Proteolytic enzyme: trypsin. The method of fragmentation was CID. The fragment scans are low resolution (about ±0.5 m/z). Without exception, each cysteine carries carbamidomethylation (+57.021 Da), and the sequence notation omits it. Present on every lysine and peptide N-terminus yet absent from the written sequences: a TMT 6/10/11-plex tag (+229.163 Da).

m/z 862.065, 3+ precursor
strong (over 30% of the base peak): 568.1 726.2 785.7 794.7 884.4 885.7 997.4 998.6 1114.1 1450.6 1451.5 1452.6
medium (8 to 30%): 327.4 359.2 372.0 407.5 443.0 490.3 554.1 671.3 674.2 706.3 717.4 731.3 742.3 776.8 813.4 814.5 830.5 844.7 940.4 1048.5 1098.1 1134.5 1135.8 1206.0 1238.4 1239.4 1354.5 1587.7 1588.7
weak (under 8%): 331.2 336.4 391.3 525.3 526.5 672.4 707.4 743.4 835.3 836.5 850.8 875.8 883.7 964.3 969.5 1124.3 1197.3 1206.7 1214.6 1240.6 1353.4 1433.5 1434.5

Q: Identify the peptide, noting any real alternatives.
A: EPSQAAAIHPDNCEESEVSER [0.99]

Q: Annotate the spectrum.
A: a(1) = 331.2; b(1) = 359.2; y(3) = 391.3; y(4) = 490.3; b(3)-H2O = 525.3; b(4) = 671.3; b(4) iso1 = 672.4; b(11)(2+) = 674.2; y(6) = 706.3; y(6) iso1 = 707.4; y(12)(2+) = 726.2; b(12)(2+) = 731.3; b(5) = 742.3; b(5) iso1 = 743.4; y(13)(2+) = 794.7; b(6) = 813.4; b(6) iso1 = 814.5; y(7) = 835.3; y(14)(2+) = 850.8; b(14)(2+) = 875.8; b(7) = 884.4; b(15)(2+) = 940.4; y(8) = 964.3; a(8) = 969.5; b(8) = 997.4; y(9) = 1124.3; b(9) = 1134.5; b(20)(2+) = 1206.0; b(10)-NH3 = 1214.6; y(10) = 1238.4; y(11) = 1353.4; y(12)-NH3 = 1433.5; y(12)-NH3 iso1 = 1434.5; y(12) = 1450.6; y(13) = 1587.7

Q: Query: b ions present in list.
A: b1, b4, b5, b6, b7, b8, b9, b11, b12, b14, b15 and b20.

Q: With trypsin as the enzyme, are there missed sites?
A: Zero missed sites.

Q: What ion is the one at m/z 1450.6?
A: The signal at m/z 1450.6 corresponds to y(12), namely the last 12 residues (PDNCEESEVSER), charge 1+.

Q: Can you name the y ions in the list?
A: y3, y4, y6, y7, y8, y9, y10, y11, y12, y13 and y14.